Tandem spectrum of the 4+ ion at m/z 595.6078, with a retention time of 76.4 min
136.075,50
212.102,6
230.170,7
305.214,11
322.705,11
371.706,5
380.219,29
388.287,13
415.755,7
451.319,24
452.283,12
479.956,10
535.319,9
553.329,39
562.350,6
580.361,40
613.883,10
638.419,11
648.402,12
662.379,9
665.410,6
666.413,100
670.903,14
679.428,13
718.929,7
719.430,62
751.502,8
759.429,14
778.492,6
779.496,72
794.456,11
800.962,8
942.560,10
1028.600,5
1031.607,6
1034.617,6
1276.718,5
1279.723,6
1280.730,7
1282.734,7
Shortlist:
  (tmtpro)-FTLIYPNK(tmtpro)DVEK(tmtpro) (high, 99%)
PTMs: a TMTpro tag on the N-terminus, a TMTpro tag on K8 and a TMTpro tag on K12
Chemical formula: C93[13C]21H182N18[15N]6O29
Calculated monoisotopic mass: 2378.4031 Da
Precursor error: -0.4 ppm
Share of listed intensity explained: 81%
Backbone bonds with an ion: 11 of 11
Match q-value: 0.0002
Protein's organism: Bdellovibrio bacteriovorus
Stretches of unproven order: none
Assigned peaks: [(451.32, "y1"), (580.36, "y2"), (679.43, "y3"), (794.46, "y4"), (613.88, "y5 2+"), (670.90, "y6 2+"), (719.43, "y7 2+"), (479.96, "y7 3+"), (800.96, "y8 2+"), (452.28, "b1"), (553.33, "b2"), (666.41, "b3"), (779.50, "b4"), (942.56, "b5"), (562.35, "y2-H2O"), (535.32, "b2-H2O"), (648.40, "b3-H2O"), (638.42, "a3"), (751.50, "a4"), (212.10, "int PN"), (662.38, "int NK(tmtpro)D"), (759.43, "int PNK(tmtpro)D"), (136.08, "immonium Y"), (305.21, "intact tag")]

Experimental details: This sample is of Bdellovibrio bacteriovorus HD100 origin. Experimental condition: strain: HD100 and K-12 MG1655; material: cell pellet; genotype: wild type; medium: Ca/HEPES buffer. Proteins were proteolysed with trypsin. Analysis was carried out on Orbitrap Fusion Lumos.